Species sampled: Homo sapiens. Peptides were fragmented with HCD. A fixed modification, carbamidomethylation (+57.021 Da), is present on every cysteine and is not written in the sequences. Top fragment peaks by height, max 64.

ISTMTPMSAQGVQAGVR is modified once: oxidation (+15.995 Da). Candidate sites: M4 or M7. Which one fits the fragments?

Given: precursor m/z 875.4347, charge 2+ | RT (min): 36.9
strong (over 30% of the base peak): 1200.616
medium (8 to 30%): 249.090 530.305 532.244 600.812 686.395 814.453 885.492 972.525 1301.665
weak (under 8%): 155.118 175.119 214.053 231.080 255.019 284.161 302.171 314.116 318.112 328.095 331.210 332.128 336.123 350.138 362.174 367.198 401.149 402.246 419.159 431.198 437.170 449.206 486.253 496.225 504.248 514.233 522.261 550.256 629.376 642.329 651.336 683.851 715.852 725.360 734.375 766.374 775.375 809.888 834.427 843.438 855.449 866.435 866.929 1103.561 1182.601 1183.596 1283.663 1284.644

Modified at M4: ISTM[Oxidation]TPMSAQGVQAGVR. Compatible with y12++ at 600.812, y12 at 1200.616 and y13 at 1301.665: M4. Not compatible: M7.

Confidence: 99%
Fragment matches:
- y1, 175.12
- int(TM[Oxidation]-H2O), 231.08
- int(TM[Oxidation]), 249.09
- b3-H2O, 284.16
- b3, 302.17
- int(STM[Oxidation]-H2O), 318.11
- y3, 331.21
- int(TM[Oxidation]T-H2O), 332.13
- int(STM[Oxidation]), 336.12
- int(TM[Oxidation]T), 350.14
- y4, 402.25
- b4-H2O, 431.20
- int(STM[Oxidation]T), 437.17
- b4, 449.21
- b5-CH4SO, 486.25
- a5, 522.26
- y5, 530.31
- b5-H2O, 532.24
- b5, 550.26
- y12++, 600.81
- y6, 629.38
- y13-H2O++, 642.33
- y13++, 651.34
- y7, 686.40
- y14-H2O++, 715.85
- y15-H2O++, 766.37
- y15++, 775.38
- y16-H2O++, 809.89
- y8, 814.45
- parent-CH4SO++, 843.44
- parent-H2O++, 866.44
- parent-NH3++, 866.93
- y9, 885.49
- y10, 972.53
- y11, 1103.56
- y12-H2O, 1182.60
- y12-NH3, 1183.60
- y12, 1200.62
- y13-H2O, 1283.66
- y13-NH3, 1284.64
- y13, 1301.67